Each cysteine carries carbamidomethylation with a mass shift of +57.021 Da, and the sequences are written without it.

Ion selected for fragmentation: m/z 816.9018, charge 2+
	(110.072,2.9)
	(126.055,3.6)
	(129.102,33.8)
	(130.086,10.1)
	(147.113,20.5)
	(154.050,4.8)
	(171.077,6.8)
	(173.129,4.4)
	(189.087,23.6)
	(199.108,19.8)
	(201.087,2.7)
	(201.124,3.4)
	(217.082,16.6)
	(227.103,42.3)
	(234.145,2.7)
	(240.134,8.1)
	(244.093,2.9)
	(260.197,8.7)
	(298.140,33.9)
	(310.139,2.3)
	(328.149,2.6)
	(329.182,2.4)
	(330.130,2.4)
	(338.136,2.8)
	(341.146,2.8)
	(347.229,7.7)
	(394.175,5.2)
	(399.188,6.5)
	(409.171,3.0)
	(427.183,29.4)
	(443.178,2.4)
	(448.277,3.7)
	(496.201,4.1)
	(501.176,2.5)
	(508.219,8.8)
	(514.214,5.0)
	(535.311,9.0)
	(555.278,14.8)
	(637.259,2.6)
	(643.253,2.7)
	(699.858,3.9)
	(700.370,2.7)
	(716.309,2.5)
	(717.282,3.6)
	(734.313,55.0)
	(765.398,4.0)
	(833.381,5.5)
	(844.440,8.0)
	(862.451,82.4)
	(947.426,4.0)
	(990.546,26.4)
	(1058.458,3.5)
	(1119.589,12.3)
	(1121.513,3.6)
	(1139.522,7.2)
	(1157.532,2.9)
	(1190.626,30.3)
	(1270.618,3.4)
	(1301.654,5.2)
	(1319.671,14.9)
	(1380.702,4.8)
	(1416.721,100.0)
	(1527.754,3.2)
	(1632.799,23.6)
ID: SEPEAEKPTESTSLK
Assignment confidence: 99%
Modifications: none
Monoisotopic mass: 1631.7890 Da
Matched intensity: 79%
Bond coverage: 12 of 14
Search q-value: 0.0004
From protein: Exosome RNA helicase MTR4 (LOC126911517, A0A2H1V9T2)
Residues: 31-45
Precursor neutral mass: 1631.789 Da
Order taken from the database: S1-E2, T9-E10
Identified fragments:
	(110.072,2.9) [?]
	(126.055,3.6) [?]
	(129.102,33.8) [y1-H2O]
	(130.086,10.1) [y1-NH3]
	(147.113,20.5) [y1]
	(154.050,4.8) [?]
	(171.077,6.8) [?]
	(173.129,4.4) [int(SL-CO)]
	(189.087,23.6) [a2]
	(199.108,19.8) [int(PT)]
	(201.087,2.7) [int(EA)]
	(201.124,3.4) [int(SL)]
	(217.082,16.6) [b2]
	(227.103,42.3) [int(EP)]
	(234.145,2.7) [?]
	(240.134,8.1) [?]
	(244.093,2.9) [?]
	(260.197,8.7) [y2]
	(298.140,33.9) [int(PEA)]
	(310.139,2.3) [int(PTE-H2O)]
	(328.149,2.6) [int(PTE)]
	(329.182,2.4) [int(AEK)]
	(330.130,2.4) [int(EAE)]
	(338.136,2.8) [?]
	(341.146,2.8) [?]
	(347.229,7.7) [y3]
	(394.175,5.2) [?]
	(399.188,6.5) [?]
	(409.171,3.0) [?]
	(427.183,29.4) [int(EPEA)]
	(443.178,2.4) [b4]
	(448.277,3.7) [y4]
	(496.201,4.1) [b5-H2O]
	(501.176,2.5) [?]
	(508.219,8.8) [?]
	(514.214,5.0) [b5]
	(535.311,9.0) [y5]
	(555.278,14.8) [int(PEAEK)]
	(637.259,2.6) [?]
	(643.253,2.7) [b6]
	(699.858,3.9) [y13-H2O²⁺]
	(700.370,2.7) [?]
	(716.309,2.5) [?]
	(717.282,3.6) [?]
	(734.313,55.0) [?]
	(765.398,4.0) [y7]
	(833.381,5.5) [?]
	(844.440,8.0) [y8-H2O]
	(862.451,82.4) [y8]
	(947.426,4.0) [?]
	(990.546,26.4) [y9]
	(1058.458,3.5) [?]
	(1119.589,12.3) [y10]
	(1121.513,3.6) [?]
	(1139.522,7.2) [?]
	(1157.532,2.9) [?]
	(1190.626,30.3) [y11]
	(1270.618,3.4) [?]
	(1301.654,5.2) [y12-H2O]
	(1319.671,14.9) [y12]
	(1380.702,4.8) [?]
	(1416.721,100.0) [y13]
	(1527.754,3.2) [y14-H2O]
	(1632.799,23.6) [prec]

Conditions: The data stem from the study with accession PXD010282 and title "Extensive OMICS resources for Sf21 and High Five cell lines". Species listed for the study: Spodoptera frugiperda and Trichoplusia ni. Experimental condition: strain: Sf21; material: cells; extract: tryptic peptides, high pH reversed-phase prefractionated; method: MaxQuant Andromeda peak list, HCD FTMS. enzyme=trypsin. The software merged each recognised isotope cluster into one peak at charge 1.